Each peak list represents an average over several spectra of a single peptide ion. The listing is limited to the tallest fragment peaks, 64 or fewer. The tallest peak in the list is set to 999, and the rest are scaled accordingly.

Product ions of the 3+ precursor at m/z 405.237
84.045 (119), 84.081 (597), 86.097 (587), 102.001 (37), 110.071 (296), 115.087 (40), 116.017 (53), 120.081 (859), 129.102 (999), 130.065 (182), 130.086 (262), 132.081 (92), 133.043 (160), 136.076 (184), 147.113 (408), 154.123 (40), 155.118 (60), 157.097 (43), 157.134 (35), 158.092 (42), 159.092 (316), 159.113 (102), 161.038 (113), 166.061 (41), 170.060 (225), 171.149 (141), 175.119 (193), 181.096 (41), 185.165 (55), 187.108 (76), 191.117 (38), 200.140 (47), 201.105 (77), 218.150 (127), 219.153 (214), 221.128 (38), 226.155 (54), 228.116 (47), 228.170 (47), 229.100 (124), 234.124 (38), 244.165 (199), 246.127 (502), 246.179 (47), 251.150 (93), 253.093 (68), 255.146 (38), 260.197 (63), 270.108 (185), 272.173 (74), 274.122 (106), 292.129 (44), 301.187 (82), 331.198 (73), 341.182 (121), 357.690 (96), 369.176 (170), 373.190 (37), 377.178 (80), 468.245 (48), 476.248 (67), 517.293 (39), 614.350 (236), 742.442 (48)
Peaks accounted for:
84.08  imm. K-NH3
86.10  imm. L/I
129.10  y1-H2O
130.09  y1-NH3
133.04  a1
147.11  y1
228.17  y2-H2O
246.13  a2
246.18  y2
270.11  internal PGD
274.12  b2
369.18  internal PGDV
373.19  b3
468.25  internal PGDVV
476.25  b9-NH3^2+
517.29  y5
614.35  y6
742.44  y7
Proposed peptide: C(+57.02)IVVKPGDVVK
Chance of being right: 99%
Modified residues: carbamidomethylation on C1
Theoretical neutral mass: 1212.6900 Da
Explained intensity: 47%
Cleavages seen: 7 of 10
Source protein: Probable L-ascorbate-6-phosphate lactonase UlaG (ulaG, P39300)
Position in protein: 161-171
Species: Escherichia coli

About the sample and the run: The biological source of the sample is Escherichia coli. Fragmentation method: HCD.